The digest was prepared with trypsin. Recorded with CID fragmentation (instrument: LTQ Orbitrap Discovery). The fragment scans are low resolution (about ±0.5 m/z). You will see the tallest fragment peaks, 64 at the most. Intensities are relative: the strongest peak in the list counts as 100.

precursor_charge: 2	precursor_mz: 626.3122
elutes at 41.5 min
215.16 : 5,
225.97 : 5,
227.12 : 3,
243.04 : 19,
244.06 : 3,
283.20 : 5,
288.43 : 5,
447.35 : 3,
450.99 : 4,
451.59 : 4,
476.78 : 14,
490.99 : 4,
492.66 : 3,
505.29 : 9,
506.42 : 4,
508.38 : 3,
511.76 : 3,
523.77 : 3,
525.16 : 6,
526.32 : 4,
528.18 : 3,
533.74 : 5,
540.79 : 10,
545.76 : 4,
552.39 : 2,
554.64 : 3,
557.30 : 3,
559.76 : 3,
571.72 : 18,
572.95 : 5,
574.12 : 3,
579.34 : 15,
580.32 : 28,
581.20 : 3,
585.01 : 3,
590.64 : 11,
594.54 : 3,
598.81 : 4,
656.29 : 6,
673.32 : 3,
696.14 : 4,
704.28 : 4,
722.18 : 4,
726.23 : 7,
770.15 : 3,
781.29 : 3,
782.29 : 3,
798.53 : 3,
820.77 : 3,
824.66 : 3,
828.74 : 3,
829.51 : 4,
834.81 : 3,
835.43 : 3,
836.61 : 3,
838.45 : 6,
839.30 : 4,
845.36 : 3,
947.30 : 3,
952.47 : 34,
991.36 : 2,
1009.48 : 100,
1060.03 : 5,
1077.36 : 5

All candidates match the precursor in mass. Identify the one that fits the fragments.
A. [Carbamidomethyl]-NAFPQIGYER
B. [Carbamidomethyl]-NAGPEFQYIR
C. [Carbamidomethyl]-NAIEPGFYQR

[Carbamidomethyl]-NAGPEFQYIR, labeled B. Match counts for b and y ions: 6 for A, 13 for B and 5 for C.

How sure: very likely, 85%
Assignments: y4 579.34, y5 726.23, y7 952.47, y7^2 476.78, y8 1009.48, y8^2 505.29, y9^2 540.79, b2 243.04, b6 673.32, b9 1077.36, y6-NH3 838.45, b2-NH3 225.97, b3-NH3 283.20, b6-NH3 656.29, b8-NH3 947.30, a2 215.16, y6-NH3 iso1 839.30